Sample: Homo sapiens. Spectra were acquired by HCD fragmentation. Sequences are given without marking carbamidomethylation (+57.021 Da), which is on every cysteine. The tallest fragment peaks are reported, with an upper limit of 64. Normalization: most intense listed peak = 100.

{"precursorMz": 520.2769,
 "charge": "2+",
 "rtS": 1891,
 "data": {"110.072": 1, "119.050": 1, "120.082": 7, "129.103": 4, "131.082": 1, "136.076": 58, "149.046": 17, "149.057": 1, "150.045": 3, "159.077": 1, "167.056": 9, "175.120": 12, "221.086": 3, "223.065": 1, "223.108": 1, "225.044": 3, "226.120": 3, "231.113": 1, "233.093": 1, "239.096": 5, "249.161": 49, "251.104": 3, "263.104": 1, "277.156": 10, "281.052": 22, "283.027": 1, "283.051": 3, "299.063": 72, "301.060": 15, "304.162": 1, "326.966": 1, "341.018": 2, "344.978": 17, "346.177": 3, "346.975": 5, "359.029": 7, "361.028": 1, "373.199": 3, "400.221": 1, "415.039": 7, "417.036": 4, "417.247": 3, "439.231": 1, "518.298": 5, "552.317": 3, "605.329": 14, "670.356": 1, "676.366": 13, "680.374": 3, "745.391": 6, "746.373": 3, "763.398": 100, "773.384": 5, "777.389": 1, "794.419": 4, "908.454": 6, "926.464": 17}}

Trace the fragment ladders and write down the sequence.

For precursor m/z 520.2769 and charge 2+: neutral mass 1038.539 Da.

Series: y; read from: C-terminus; start: water plus a proton (19.018):
y1 175.120: +156.102 = R
y2 304.162: +129.042 = E
y3 417.247: +113.085 = L/I
y4 518.298: +101.051 = T
y5 605.329: +87.031 = S
y6 676.366: +71.037 = A
y7 763.398: +87.032 = S
y8 926.464: +163.066 = Y
Subtract the last y ion from the whole peptide (MH+): 113.08 = L/I

The match is the peptide IYSASTLER. Its calculated mass is 1038.535 Da. The steps do not tell L from I, so the letters chosen there are not shown by the ladders.

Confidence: confident, 99%
Peak annotations:
131.082 → int(SA-CO)
136.076 → immonium Y
159.077 → int(SA)
175.120 → y1
223.108 → int(YS-CO)
233.093 → int(YS-H2O)
249.161 → a2
251.104 → int(YS)
277.156 → b2
304.162 → y2
346.177 → b3-H2O
373.199 → y7-H2O^2
400.221 → y3-NH3
417.247 → y3
518.298 → y4
605.329 → y5
676.366 → y6
745.391 → y7-H2O
746.373 → y7-NH3
763.398 → y7
908.454 → y8-H2O
926.464 → y8